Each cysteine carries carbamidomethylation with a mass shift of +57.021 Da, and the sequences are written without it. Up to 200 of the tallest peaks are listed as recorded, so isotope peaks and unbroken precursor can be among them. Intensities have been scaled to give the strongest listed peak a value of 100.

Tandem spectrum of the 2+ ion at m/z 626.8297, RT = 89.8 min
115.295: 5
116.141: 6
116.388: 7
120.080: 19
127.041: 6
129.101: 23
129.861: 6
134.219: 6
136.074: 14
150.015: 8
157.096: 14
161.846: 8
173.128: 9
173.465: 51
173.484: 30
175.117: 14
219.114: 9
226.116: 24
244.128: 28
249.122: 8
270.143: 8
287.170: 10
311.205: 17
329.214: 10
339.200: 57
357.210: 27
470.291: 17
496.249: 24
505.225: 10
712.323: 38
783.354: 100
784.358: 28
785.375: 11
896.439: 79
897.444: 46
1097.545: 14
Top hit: (+43.01)-LSIIATDASYR (confidence 90%)
Calculated monoisotopic mass: 1251.6459 Da
Intensity explained: 69%
Cleavages seen: 7 of 10
Source protein: Tryptophan 2,3-dioxygenase (TDO2, A0A498NRY6)
Position in protein: 472-482
Organism: Labeo rohita
Observed mass: 1251.645 Da
Fragment ions:
mz,ion
783.354,y7+
896.439,y8+
339.200,b3-H2O+
897.444,y8+ isotope
712.323,y6+
784.358,y7+ isotope
244.128,b2+
357.210,b3+
226.116,b2-H2O+
496.249,y4+
129.101,a1+
470.291,b4+
175.117,y1+
136.074,imm(Y)
157.096,b1+
329.214,a3+

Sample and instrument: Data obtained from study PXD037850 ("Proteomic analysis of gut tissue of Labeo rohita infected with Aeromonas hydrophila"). The sample analysed here came from Labeo rohita. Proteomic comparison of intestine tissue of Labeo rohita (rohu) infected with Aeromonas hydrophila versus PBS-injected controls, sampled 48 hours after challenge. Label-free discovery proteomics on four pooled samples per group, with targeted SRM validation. Recorded for this sample: material: intestine tissue; treatment: vehicle (PBS injection); time: 48 hours post infection. Digest: trypsin. Mass spectrometer: Orbitrap Fusion. Fragmentation method: HCD.